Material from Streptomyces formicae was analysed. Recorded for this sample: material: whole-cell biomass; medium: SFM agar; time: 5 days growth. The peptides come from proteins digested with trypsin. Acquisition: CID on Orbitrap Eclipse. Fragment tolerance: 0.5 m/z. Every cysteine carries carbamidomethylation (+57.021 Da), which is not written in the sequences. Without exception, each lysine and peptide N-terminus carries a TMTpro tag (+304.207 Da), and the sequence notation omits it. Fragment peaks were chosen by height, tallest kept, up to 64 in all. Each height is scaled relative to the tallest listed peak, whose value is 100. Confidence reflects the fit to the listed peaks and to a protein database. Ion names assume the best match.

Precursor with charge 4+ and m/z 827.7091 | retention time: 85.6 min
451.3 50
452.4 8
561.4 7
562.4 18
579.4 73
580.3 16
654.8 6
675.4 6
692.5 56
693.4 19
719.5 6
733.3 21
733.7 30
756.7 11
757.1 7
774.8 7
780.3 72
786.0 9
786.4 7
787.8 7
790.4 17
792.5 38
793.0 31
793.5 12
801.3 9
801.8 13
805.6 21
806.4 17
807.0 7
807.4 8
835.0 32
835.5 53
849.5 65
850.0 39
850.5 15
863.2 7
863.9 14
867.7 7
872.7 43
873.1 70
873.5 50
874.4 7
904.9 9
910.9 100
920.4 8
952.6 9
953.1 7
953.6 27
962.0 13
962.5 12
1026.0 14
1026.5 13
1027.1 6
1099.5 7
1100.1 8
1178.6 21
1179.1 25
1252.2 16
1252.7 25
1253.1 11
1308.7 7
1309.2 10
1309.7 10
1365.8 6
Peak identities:
m/z 451.3: y1
m/z 579.4: y2
m/z 692.5: y3
m/z 805.6: y4
m/z 952.6: y5
m/z 863.2: y12^2+
m/z 654.8: b6^2+
m/z 792.5: b8^2+
m/z 849.5: b9^2+
m/z 962.0: b11^2+
m/z 1026.0: b12^2+
m/z 1099.5: b13^2+
m/z 1178.6: b15^2+
m/z 1252.2: b16^2+
m/z 561.4: y2-H2O
m/z 562.4: y2-NH3
m/z 675.4: y3-NH3
m/z 953.1: b11-H2O^2+
m/z 452.4: y1 13C
m/z 580.3: y2 13C
m/z 693.4: y3 13C
First choice: IDLDDKQFNPQQM[Oxidation]SAFILQK
How sure: confident, 99%
Next best: nothing close
Formula: C130[13C]21H242N30[15N]6O43S; Calculated monoisotopic mass: 3306.8104 Da; Error: -0.9 ppm; Bonds covered: 11 of 19; Species: Streptomyces formicae; Measured neutral mass: 3306.807 Da; Residues whose order the peaks leave open: I1-K6, Q7-F8, P10-Q11, S14-A15